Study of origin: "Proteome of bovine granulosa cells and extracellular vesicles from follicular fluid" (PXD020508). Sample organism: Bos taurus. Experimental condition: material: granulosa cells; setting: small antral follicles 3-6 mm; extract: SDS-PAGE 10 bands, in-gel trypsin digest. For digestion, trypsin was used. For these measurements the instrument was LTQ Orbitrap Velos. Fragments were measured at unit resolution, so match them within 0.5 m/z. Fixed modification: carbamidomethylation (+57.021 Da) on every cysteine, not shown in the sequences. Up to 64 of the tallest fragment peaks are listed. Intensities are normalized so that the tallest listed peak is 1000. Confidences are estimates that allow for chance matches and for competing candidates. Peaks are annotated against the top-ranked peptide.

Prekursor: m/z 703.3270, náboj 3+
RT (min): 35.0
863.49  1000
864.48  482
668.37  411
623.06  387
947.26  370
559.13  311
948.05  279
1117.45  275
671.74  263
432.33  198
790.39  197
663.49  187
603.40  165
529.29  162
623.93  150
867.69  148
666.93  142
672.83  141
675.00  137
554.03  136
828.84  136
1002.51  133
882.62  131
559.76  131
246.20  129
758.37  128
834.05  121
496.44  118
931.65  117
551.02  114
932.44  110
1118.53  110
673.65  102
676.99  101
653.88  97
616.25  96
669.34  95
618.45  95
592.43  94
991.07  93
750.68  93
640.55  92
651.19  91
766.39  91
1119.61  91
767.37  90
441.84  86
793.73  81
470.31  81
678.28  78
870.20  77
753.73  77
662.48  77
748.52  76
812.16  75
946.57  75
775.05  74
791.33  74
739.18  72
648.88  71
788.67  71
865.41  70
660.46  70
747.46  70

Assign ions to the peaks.
| m/z | ion |
|---|---|
| 246.20 | y2 |
| 603.40 | y5 |
| 766.39 | y6 |
| 863.49 | y7 |
| 432.33 | y7^2 |
| 496.44 | y8^2 |
| 554.03 | y9^2 |
| 618.45 | y10^2 |
| 666.93 | y11^2 |
| 790.39 | y13^2 |
| 529.29 | b4 |
| 1002.51 | b8 |
| 1117.45 | b9 |
| 559.13 | b9^2 |
| 623.06 | b10^2 |
| 671.74 | b11^2 |
| 753.73 | b12^2 |
| 867.69 | b14^2 |
| 758.37 | b6-H2O |
| 864.48 | y7 isotope |
| 1118.53 | b9 isotope |

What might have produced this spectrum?
KREDCSPEDKPYIDEAR (secure)